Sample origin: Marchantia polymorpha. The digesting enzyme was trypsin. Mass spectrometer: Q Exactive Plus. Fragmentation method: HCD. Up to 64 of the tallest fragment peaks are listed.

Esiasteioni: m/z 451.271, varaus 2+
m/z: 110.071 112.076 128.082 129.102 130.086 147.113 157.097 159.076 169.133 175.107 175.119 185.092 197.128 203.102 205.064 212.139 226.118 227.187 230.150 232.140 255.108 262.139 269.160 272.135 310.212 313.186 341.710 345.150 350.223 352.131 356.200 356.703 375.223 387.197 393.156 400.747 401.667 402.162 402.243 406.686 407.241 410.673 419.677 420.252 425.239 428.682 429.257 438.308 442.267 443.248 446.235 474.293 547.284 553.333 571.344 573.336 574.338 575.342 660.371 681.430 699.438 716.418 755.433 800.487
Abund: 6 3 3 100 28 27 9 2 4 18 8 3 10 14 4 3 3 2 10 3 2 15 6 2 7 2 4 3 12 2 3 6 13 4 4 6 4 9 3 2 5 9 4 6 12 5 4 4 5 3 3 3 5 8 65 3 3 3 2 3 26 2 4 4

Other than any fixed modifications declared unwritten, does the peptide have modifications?
None to report.

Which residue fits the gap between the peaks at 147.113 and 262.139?
The step is 115.026; aspartate (D) has residue mass 115.027 and matches it.

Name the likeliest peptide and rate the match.
1. TTKPVLDK (high, 99%)

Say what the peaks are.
{"129.102": "y1-18", "571.344": "y5", "130.086": "y1-17", "147.113": "y1", "699.438": "y6", "175.107": "a2", "262.139": "y2", "203.102": "b2", "375.223": "y3", "425.239": "int(PVLD)", "350.223": "y6^2", "197.128": "int(PV)", "230.150": "int(TK)", "553.333": "y5-18", "310.212": "int(PVL)", "400.747": "y7^2", "442.267": "prec-18^2", "341.710": "y6-17^2", "169.133": "int(PV-28)", "438.308": "int(KPVL)", "800.487": "y7", "755.433": "b7", "474.293": "y4", "212.139": "int(TK-18)", "185.092": "b2-18", "681.430": "y6-18", "313.186": "b3-18"}

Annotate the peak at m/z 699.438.
Assignment for m/z 699.438: y6, i.e. the last 6 residues (KPVLDK), charge 1+.

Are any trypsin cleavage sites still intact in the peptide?
It has none.